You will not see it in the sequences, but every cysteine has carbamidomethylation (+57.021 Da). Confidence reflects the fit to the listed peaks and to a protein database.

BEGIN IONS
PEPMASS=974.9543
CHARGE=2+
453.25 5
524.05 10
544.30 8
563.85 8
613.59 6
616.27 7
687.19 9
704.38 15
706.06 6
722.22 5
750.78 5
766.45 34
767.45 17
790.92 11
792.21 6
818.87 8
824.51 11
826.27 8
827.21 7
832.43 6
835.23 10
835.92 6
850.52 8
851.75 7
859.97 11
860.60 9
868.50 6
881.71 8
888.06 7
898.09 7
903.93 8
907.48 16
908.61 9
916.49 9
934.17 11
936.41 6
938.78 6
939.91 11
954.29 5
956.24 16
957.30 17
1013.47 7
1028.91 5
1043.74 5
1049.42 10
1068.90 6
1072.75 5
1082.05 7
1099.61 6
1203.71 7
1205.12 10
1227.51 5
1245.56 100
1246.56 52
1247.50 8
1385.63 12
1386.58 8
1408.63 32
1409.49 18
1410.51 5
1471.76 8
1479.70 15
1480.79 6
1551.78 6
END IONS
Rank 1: AAANAAAYPVDVEHSFCR (prob. 99%)
Modifications: only the fixed ones
Bonds covered: 8 of 17
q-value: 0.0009
Neutral mass: 1947.894 Da
Labelled peaks: y6+ at 835.23 | y8+ at 1049.42 | y10+ at 1245.56 | y11+ at 1408.63 | y12+ at 1479.70 | y15++ at 868.50 | y16++ at 903.93 | y17++ at 939.91 | b8+ at 704.38 | y7-H2O+ at 916.49 | y10-H2O+ at 1227.51 | b6-NH3+ at 453.25 | b8-NH3+ at 687.19 | y10+ isotope at 1246.56 | y11+ isotope at 1409.49 | y12+ isotope at 1480.79

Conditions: The sample derives from Chlamydomonas reinhardtii. Sample conditions: run type: fraction series; strain: UTEX 2337 (cell wall-less); material: whole cells; extract: nuclear extract (CelLytic PN kit); method: size exclusion fractionation (BioSep-SEC-s4000), Orbitrap Fusion; fraction: 14. The proteins were cleaved with trypsin. Fragment tolerance: 0.5 m/z.